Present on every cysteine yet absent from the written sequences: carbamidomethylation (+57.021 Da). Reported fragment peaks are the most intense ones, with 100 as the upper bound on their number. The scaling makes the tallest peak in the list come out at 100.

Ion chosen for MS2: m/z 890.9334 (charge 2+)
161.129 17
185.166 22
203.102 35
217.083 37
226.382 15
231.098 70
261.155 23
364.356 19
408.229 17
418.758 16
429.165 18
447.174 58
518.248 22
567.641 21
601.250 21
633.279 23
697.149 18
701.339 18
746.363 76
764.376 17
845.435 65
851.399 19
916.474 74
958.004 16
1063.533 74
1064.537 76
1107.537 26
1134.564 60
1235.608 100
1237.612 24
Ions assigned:
203.102 → a2
231.098 → b2
429.165 → b4-18
447.174 → b4
518.248 → y4
633.279 → y5
746.363 → y6
845.435 → y7
916.474 → y8
1063.533 → y9
1064.537 → y9 13C
1134.564 → y10
1235.608 → y11
ID: TESEVTAFAVLDQDQK (very strong, 99%)
Mods: none | Elemental formula: C76H121N19O30 | Precursor mass error: -0.2 ppm | Matched intensity: 69% | Cleavages seen: 10 of 15 | Taxon: Homo sapiens | Neutral mass: 1779.852 Da

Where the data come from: The sample was prepared from Homo sapiens. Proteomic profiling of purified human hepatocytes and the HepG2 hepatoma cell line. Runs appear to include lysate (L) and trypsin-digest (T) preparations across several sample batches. Sample details: method: Q Exactive, LC-MS/MS. Fragmented by HCD.